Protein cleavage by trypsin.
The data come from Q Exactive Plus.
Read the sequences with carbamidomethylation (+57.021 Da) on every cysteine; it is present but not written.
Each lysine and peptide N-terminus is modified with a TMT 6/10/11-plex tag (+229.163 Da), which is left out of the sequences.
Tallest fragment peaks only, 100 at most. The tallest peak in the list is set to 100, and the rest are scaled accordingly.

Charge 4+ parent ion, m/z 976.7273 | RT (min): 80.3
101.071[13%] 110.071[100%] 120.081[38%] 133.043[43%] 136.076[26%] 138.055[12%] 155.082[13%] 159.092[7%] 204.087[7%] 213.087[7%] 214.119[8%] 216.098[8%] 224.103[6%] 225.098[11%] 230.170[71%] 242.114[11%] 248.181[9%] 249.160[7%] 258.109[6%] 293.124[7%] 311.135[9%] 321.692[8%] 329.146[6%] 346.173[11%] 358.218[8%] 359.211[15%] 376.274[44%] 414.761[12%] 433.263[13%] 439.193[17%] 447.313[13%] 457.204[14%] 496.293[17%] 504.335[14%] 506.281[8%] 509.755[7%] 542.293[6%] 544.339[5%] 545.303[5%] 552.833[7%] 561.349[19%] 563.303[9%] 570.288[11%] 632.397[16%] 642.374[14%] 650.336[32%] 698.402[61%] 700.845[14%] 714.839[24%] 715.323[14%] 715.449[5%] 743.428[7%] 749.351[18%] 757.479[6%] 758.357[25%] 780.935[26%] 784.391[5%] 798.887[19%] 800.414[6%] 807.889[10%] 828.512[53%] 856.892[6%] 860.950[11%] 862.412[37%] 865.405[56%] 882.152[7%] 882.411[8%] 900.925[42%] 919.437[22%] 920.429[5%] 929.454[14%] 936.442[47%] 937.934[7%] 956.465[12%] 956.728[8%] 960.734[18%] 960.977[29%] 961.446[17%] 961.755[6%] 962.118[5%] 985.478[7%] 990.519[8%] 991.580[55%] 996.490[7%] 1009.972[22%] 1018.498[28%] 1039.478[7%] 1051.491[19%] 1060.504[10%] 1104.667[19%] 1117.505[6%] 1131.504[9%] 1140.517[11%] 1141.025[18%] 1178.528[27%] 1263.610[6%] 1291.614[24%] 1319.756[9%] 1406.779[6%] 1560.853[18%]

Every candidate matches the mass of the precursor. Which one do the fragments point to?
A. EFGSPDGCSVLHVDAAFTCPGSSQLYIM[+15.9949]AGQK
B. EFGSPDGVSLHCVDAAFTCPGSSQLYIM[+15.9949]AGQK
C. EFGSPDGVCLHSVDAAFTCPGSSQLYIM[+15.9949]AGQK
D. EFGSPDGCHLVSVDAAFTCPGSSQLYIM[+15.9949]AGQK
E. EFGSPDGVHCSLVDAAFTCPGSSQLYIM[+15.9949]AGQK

The answer is EFGSPDGVCLHSVDAAFTCPGSSQLYIM[+15.9949]AGQK, option C.

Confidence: 98%
Labelled peaks: immonium Q = 101.071 | immonium H = 110.071 | immonium F = 120.081 | immonium C(cam) = 133.043 | immonium Y = 136.076 | internal-PG = 155.082 | internal-PD = 213.087 | internal-SQ = 216.098 | internal-GSP-H2O = 224.103 | internal-HS = 225.098 | cleaved tag = 230.170 | internal-GSP = 242.114 | internal-DAA = 258.109 | internal-PGSS = 329.146 | b1 = 359.211 | y1 = 376.274 | internal-HSVD = 439.193 | internal-PGSSQ = 457.204 | y2 = 504.335 | b2 = 506.281 | y3 = 561.349 | b3 = 563.303 | internal-PGSSQL = 570.288 | y4 = 632.397 | b4 = 650.336 | b11^2+ = 714.839 | b12-H2O^2+ = 749.351 | b12^2+ = 758.357 | b13-H2O^2+ = 798.887 | b13^2+ = 807.889 | y6-CH4SO = 828.512 | b6 = 862.412 | b14^2+ = 865.405 | b15^2+ = 900.925 | b7 = 919.437 | b16^2+ = 936.442 | y7-CH4SO = 991.580 | b17^2+ = 1009.972 | b8 = 1018.498 | b18-H2O^2+ = 1051.491 | b18^2+ = 1060.504 | b19-H2O^2+ = 1131.504 | b19^2+ = 1140.517 | b19^2+ iso1 = 1141.025 | b9 = 1178.528 | b10 = 1291.614 | y10-CH4SO = 1319.756 | y11-CH4SO = 1406.779 | y13-CH4SO = 1560.853